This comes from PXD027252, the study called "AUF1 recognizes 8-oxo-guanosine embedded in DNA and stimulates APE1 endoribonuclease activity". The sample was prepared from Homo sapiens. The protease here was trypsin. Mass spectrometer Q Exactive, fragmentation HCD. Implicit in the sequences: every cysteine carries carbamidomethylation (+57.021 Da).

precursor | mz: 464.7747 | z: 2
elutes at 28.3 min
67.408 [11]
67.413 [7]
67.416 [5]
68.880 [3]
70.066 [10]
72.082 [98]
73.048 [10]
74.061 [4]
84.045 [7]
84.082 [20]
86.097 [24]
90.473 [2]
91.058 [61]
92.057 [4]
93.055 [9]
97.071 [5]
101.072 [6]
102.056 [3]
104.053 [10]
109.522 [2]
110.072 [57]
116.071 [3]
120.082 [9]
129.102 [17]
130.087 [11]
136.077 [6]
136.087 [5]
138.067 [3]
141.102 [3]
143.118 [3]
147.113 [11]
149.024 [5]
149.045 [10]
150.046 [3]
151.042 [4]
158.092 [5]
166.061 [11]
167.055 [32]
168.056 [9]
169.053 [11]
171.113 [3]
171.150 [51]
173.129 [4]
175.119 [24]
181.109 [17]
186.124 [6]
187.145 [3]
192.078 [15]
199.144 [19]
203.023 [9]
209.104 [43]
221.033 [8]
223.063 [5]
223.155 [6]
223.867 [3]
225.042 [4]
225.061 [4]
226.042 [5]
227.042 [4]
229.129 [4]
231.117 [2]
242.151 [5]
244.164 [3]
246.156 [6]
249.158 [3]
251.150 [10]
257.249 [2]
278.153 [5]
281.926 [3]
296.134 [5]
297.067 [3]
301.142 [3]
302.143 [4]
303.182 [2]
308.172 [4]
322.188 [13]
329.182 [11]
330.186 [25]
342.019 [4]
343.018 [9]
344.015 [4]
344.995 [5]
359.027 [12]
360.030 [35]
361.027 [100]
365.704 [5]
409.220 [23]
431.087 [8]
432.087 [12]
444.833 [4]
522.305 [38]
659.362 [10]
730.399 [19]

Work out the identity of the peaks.
y1 +R (175.119) | y2 +A (246.156) | y3 +Y (409.220) | y4 +L (522.305) | y5 +H (659.362) | y5++ (330.186) | y6 +A (730.399) | y6++ (365.704) | b2 +VV (199.144) | y1-NH3 (158.092) | y2-NH3 (229.129) | a2 (171.150) | internal-VAH (308.172) | internal-AHL (322.188) | imm V (72.082) | imm L/I (86.097) | imm H (110.072) | imm Y (136.077)

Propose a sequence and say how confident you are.
VVAHLYAR
Match probability: 99%

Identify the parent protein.
Tudor-interacting repair regulator protein (NUDT16L1, Q9BRJ7), residues 108 to 115.

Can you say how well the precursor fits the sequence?
Taking 464.7718 as the calculated m/z, the error equals +6.3 ppm.

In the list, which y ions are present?
y1, y2, y3, y4, y5 and y6.

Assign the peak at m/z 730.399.
The identity of the m/z 730.399 peak is y6: the last 6 residues (AHLYAR), charge 1+.